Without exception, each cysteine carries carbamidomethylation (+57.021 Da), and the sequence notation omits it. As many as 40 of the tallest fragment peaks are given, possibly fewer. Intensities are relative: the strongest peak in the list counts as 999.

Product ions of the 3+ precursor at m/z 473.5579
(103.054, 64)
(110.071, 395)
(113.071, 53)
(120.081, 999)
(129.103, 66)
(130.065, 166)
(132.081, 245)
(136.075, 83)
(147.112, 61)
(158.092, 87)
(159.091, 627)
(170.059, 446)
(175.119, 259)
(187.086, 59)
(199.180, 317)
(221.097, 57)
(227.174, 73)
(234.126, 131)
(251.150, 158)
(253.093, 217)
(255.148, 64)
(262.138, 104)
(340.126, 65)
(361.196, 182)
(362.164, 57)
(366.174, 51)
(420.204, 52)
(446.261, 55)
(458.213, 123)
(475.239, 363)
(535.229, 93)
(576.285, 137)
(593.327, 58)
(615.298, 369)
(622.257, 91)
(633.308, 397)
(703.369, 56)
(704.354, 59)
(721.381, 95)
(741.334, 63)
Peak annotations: 110.071 = immonium H, 120.081 = immonium F, 158.092 = y1-NH3, 159.091 = immonium W, 175.119 = y1, 251.150 = internal-LH, 253.093 = internal-HD, 340.126 = internal-HDS, 361.196 = y2, 366.174 = internal-LHD, 458.213 = y3-NH3, 475.239 = y3, 576.285 = y4, 615.298 = y5-H2O, 633.308 = y5
Peptide call: WLHDSFGTNWR [near certain]
Formula: C66H87N19O17 | Calculated monoisotopic mass: 1417.6527 Da | Precursor error: -0.6 ppm | Matched intensity: 62% | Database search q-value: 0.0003 | Neutral mass: 1417.652 Da

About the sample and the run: For digestion, trypsin was used. Instrument used: Q Exactive. Note that fragments of known charge are reported as if singly charged.